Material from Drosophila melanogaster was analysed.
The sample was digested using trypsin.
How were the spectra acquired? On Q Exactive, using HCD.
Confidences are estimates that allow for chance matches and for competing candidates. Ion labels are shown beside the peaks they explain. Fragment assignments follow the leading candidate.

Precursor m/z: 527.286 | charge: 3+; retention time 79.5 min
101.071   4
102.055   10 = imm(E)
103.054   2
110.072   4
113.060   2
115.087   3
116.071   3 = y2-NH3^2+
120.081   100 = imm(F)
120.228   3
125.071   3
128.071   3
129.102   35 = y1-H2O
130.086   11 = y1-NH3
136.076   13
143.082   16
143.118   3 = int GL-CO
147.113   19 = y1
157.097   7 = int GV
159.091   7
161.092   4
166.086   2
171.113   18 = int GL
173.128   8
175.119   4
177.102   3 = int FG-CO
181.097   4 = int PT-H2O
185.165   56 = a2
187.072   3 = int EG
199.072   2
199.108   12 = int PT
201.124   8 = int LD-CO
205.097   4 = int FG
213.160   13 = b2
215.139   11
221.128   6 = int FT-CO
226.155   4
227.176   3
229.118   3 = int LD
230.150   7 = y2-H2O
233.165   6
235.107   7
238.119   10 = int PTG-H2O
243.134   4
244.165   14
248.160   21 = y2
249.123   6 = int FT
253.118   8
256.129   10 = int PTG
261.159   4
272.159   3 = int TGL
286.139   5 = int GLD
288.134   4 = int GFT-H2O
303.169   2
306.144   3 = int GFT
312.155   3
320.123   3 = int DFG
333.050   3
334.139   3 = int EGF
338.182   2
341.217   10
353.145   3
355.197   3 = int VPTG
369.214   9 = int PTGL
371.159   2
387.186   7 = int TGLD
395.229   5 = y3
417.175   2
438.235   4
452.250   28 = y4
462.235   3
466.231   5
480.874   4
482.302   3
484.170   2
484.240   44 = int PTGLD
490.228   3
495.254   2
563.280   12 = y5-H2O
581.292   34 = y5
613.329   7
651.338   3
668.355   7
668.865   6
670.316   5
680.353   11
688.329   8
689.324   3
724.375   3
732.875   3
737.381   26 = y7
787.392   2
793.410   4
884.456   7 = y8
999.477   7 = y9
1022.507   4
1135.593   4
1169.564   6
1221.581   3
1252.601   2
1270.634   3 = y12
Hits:
1. LVPTGLDFGVEGFTK (confidence 99%)
PTMs: none
Calculated monoisotopic mass: 1578.8294 Da
Explained intensity: 68%
Cleavages seen: 10 of 14
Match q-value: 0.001
From protein: LD11307p (Dmel\CG8545, A1Z909)
Taxon: Drosophila melanogaster
Precursor neutral mass: 1578.836 Da
Stretches of unproven order: L1-V2, T4-L6, G9-V10